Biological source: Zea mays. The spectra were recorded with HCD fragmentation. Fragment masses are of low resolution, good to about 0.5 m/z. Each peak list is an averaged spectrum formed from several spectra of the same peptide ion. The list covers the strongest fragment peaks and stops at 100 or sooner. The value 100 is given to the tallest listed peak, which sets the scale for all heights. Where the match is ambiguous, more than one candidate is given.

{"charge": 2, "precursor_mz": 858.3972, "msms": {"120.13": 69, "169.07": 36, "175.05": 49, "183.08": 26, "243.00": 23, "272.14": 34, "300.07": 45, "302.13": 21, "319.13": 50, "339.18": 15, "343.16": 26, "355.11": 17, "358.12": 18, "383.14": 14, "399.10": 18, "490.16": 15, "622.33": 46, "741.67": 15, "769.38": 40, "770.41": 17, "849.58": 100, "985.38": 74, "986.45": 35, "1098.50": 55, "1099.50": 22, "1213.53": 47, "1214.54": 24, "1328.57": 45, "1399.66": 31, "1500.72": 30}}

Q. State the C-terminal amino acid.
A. Arginine, written R.

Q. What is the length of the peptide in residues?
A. Residues: 16.

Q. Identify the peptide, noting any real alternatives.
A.
1. QSTADDLESFFGVGSR: 99%

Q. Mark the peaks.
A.
120.13	immonium F
175.05	y1
300.07	b3-NH3
302.13	y3-NH3
319.13	y3
622.33	y6
769.38	y7
770.41	y7 13C
849.58	prec-H2O++
985.38	y9
986.45	y9 13C
1098.50	y10
1099.50	y10 13C
1213.53	y11
1214.54	y11 13C
1328.57	y12
1399.66	y13
1500.72	y14

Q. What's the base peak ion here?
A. The ion prec-H2O++ accounts for m/z 849.58: the whole peptide after loss of water.

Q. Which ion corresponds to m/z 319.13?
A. The ion at m/z 319.13 is y3, corresponding to the last 3 residues (GSR), charge 1+.

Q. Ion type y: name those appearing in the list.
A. y1, y3, y6, y7, y9, y10, y11, y12, y13 and y14.